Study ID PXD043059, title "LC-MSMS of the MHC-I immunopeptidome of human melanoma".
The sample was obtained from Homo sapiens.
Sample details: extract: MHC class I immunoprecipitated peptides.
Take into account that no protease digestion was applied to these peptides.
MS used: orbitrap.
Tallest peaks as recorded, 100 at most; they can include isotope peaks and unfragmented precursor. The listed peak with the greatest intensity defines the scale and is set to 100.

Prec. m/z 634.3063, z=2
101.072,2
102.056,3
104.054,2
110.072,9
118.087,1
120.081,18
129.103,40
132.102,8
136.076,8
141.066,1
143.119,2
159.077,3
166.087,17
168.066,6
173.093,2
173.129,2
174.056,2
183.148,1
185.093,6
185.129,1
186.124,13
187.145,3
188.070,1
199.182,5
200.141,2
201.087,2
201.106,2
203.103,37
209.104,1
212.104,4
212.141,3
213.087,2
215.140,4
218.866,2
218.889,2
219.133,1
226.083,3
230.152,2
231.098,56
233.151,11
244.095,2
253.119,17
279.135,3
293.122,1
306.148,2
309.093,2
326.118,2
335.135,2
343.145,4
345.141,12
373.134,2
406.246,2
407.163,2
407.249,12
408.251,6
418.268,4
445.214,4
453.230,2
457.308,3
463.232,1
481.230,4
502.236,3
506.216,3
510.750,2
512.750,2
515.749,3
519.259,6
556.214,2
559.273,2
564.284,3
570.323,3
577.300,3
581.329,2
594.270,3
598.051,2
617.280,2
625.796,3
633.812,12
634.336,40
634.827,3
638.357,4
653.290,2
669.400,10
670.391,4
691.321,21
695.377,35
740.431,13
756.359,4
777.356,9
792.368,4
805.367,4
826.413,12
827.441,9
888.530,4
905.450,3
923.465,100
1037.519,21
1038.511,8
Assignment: TENPMGGYGKTI, probability 0.99
PTMs: none
Error: +5.2 ppm
Explained intensity: 50%
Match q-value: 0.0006
From protein: RuvB-like 1 (RUVBL1, Q9Y265)
Residues: 143-154
Order not shown by the fragments: T1-E2, G9-K10
Assigned peaks:
ion	m/z
E immonium	102.056
M immonium	104.054
y1+	132.102
Y immonium	136.076
GK internal	186.124
a2+	203.103
NP internal	212.104
KT-H2O internal	212.141
b2-H2O+	213.087
y2-H2O+	215.140
EN-H2O internal	226.083
KT internal	230.152
b2+	231.098
y2+	233.151
EN internal	244.095
GGYG internal	335.135
NPM internal	343.145
b3+	345.141
y4+	418.268
y9-H2O++	453.230
y10-NH3++	510.750
y10++	519.259
b5-NH3+	556.214
y5+	581.329
p-NH3++	625.796
y6+	638.357
y7+	695.377
y8+	826.413
y9-H2O+	905.450
y9+	923.465
y10+	1037.519